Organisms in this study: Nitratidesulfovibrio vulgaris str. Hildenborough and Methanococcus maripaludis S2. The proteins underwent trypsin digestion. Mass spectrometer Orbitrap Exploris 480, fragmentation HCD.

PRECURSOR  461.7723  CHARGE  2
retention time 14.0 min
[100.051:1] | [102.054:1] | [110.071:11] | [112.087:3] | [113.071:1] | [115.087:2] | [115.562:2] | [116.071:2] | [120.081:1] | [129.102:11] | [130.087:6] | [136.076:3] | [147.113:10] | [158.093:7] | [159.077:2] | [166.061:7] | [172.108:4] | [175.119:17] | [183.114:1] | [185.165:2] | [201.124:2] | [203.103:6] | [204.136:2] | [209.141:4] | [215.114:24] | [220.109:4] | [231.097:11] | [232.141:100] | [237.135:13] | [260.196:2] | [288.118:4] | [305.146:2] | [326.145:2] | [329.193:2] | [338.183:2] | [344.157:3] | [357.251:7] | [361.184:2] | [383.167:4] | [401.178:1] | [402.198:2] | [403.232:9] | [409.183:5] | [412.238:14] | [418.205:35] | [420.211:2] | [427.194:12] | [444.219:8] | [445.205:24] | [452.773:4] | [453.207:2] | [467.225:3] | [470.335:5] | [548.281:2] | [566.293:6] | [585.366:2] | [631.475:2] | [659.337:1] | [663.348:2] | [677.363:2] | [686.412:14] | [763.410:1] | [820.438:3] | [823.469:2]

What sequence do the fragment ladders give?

Charge 2+ and m/z 461.7723 put the neutral mass of the precursor at 921.530 Da.

Start at 19.018 (water plus a proton) and follow the y series from the C-terminus:
y1 147.113: +128.095 = K
y2 260.196: +113.083 = L/I
y3 357.251: +97.055 = P
y4 470.335: +113.084 = L/I
y5 585.366: +115.031 = D
y6 686.412: +101.046 = T
y7 823.469: +137.057 = H
From: last y ion; to: whole peptide (MH+); difference: 99.07 = V

b ions in order from the N-terminus, measured from a proton (1.007):
b2 237.135: +236.128 = possibly H + V (order not shown)
b3 338.183: +101.048 = T
b4 453.207: +115.024 = D
b5 566.293: +113.086 = L/I
b6 663.348: +97.055 = P
Going from the last b ion to the whole peptide (MH+ minus water): 241.18 = possibly K + L/I (order not shown)

matched_peptide = VHTDLPLK; calculated_mass = 921.528 Da. Telling L from I takes more than these masses.

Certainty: high
Matched peaks: y6 = 686.412; y7^2+ = 412.238; b2 = 237.135; imm(H) = 110.071; y1-H2O = 129.102; y1 = 147.113; y7-H2O^2+ = 403.232; y3 = 357.251; b5 = 566.293; y1-NH3 = 130.087; y4 = 470.335; a2 = 209.141; internal-HTDL = 467.225; b5-H2O = 548.281; y2 = 260.196; y7 = 823.469; b4 = 453.207; b6 = 663.348; y5 = 585.366; b3 = 338.183